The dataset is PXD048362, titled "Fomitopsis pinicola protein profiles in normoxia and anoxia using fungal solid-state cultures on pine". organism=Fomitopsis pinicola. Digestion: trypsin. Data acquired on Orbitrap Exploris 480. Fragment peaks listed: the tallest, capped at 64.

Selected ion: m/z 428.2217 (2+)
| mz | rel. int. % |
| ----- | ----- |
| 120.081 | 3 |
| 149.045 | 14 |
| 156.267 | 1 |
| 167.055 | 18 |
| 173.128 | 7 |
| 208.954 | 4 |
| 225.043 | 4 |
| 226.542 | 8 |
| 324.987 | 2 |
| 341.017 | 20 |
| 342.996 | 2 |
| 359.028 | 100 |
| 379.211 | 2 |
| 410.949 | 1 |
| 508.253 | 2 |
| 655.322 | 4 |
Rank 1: SLFEGFR
P(correct): 90%
Alternatives: -
PTMs: none | Molecular formula: C40H58N10O11 | Calculated monoisotopic mass: 854.4287 Da | Matched intensity: 9% | Protein: Aminoglycoside phosphotransferase domain-containing protein (FOMPIDRAFT_1029701, S8FJX8) | Residues: 444-450 | Order taken from the database: S1-L2, G5-R7
Annotation:
120.081  imm. F
173.128  a2
379.211  y3
508.253  y4
655.322  y5